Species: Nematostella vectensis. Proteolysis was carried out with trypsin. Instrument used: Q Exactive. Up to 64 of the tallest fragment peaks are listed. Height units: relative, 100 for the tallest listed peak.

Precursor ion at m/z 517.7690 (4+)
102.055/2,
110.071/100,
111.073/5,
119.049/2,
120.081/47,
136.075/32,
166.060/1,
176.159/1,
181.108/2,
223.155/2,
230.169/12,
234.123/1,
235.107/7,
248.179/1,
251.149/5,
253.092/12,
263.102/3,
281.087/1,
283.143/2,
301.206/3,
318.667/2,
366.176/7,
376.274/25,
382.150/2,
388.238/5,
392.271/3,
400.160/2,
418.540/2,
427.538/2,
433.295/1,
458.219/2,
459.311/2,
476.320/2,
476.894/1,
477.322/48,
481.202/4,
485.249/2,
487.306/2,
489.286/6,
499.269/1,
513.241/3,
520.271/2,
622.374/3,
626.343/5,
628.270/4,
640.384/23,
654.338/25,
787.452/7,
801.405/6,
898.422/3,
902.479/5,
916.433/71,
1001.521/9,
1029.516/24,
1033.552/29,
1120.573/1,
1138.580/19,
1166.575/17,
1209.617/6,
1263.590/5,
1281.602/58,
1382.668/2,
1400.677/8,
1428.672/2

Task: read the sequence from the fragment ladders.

For the precursor at m/z 517.7690 in charge state 4+, the neutral mass is 2067.047 Da.

y ions read from the C-terminal end; the starting point is water plus a proton (19.018):
y1 376.274: +357.256 = K(+229.16)
y2 477.322: +101.048 = T
y3 640.384: +163.062 = Y
y4 787.452: +147.068 = F
y5 902.479: +115.027 = D
From: last y ion; to: whole peptide (MH+); difference: 1165.58 = a gap (residues unknown)

Reading the b ions from the N-terminus, with a proton (1.007) as the start:
b1 301.206: +300.199 = A with the terminal +229.16
b2 388.238: +87.032 = S
b4 654.338: +266.100 = a gap (could be E + H, in either order)
b5 801.405: +147.067 = F
b6 916.433: +115.028 = D
b7 1029.516: +113.083 = L/I
b8 1166.575: +137.059 = H
b9 1281.602: +115.027 = D
b10 1428.672: +147.070 = F
Final b -> MH+ less water: 621.37 = a gap (residues unknown)

Together the steps give (tmt)-AS<266.100>FDLHDFYTK(tmt), with each open stretch written as its mass. I and L are not distinguished.

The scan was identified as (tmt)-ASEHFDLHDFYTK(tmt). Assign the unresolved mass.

- EH: calculated 266.102, observed 266.100
Calculated mass 2067.047 Da; observed 2067.047 Da.

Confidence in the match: 99%
Fragment ions:
102.055 → immonium E
110.071 → immonium H
111.073 → immonium H isotope
120.081 → immonium F
136.075 → immonium Y
223.155 → internal LH-CO
230.169 → whole tag
235.107 → internal FD-CO
251.149 → internal LH
253.092 → internal HD
263.102 → internal FD
301.206 → b1
318.667 → b4-H2O 2+
366.176 → internal DLH
376.274 → y1
388.238 → b2
400.160 → internal HFD
459.311 → y2-H2O
476.894 → b10 3+
477.322 → y2
481.202 → internal DLHD
489.286 → a3
499.269 → b3-H2O
513.241 → internal HFDL
520.271 → y6 2+
622.374 → y3-H2O
626.343 → a4
640.384 → y3
654.338 → b4
787.452 → y4
801.405 → b5
898.422 → b6-H2O
902.479 → y5
916.433 → b6
1001.521 → a7
1029.516 → b7
1138.580 → a8
1166.575 → b8
1263.590 → b9-H2O
1281.602 → b9
1400.677 → a10
1428.672 → b10